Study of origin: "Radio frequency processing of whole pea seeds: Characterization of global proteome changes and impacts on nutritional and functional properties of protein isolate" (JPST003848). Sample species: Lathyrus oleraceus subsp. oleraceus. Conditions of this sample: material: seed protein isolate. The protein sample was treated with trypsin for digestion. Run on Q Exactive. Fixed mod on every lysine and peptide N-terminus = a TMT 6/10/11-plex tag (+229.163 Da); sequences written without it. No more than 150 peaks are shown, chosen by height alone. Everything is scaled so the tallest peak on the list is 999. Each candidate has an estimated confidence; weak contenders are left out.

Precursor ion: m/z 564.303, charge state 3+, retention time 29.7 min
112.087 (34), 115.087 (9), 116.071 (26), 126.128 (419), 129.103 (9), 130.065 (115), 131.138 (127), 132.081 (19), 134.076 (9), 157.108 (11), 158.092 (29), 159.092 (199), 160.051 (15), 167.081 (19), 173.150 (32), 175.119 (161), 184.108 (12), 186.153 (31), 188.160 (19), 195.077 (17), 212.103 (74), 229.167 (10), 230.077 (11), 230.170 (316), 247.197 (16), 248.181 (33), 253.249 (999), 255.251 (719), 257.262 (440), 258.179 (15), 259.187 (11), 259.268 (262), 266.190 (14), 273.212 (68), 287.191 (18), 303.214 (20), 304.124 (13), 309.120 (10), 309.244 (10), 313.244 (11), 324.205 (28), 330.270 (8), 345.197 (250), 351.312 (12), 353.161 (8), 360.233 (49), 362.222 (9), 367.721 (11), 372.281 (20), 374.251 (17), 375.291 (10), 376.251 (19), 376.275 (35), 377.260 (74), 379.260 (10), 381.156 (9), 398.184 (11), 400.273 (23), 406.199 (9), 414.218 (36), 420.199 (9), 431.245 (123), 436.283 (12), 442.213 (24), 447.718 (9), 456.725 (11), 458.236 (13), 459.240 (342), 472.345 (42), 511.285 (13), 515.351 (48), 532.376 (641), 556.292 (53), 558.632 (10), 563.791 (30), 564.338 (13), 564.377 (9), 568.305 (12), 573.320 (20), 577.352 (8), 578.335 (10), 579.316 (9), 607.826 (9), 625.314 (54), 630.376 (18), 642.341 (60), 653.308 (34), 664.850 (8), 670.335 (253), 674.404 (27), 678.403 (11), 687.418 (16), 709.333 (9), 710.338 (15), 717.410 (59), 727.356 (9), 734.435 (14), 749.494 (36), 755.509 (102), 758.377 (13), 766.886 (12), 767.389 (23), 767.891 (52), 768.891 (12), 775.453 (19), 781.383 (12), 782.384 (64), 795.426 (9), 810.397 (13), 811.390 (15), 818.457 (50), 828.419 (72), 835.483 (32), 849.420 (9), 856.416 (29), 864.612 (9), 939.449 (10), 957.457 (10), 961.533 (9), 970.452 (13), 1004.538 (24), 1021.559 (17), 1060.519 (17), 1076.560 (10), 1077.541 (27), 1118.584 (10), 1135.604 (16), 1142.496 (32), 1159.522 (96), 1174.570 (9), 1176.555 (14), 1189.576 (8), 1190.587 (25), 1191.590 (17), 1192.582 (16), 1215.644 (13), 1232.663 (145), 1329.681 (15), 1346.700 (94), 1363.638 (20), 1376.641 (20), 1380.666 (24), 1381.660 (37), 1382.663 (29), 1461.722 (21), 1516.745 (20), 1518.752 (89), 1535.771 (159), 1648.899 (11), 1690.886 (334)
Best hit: DNPNWTSDKR
Confidence in the match: 99%
Monoisotopic mass: 1689.8840 Da
Share of listed intensity explained: 47%
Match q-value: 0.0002
Measured neutral mass: 1689.887 Da
Order not shown by the fragments: none
Fragment matches: 175.119 = y1, 532.376 = y2, 324.205 = y3^2, 734.435 = y4, 367.721 = y4^2, 835.483 = y5, 1021.559 = y6, 511.285 = y6^2, 1135.604 = y7, 568.305 = y7^2, 1232.663 = y8, 1346.700 = y9, 345.197 = b1, 459.240 = b2, 556.292 = b3, 670.335 = b4, 856.416 = b5, 957.457 = b6, 1159.522 = b8, 157.108 = y1-18, 158.092 = y1-17, 515.351 = y2-17, 258.179 = y2-17^2, 630.376 = y3-17, 717.410 = y4-17, 818.457 = y5-17, 1004.538 = y6-17, 1118.584 = y7-17, 607.826 = y8-18^2, 1329.681 = y9-17, 664.850 = y9-18^2, 442.213 = b2-17, 653.308 = b4-17, 939.449 = b6-18, 1142.496 = b8-17, 431.245 = a2, 642.341 = a4, 828.419 = a5, 1690.886 = prec, 398.184 = PNW internal, 112.087 = imm R-17, 159.092 = imm W, 230.170 = intact tag, 126.128 = reporter, 131.138 = reporter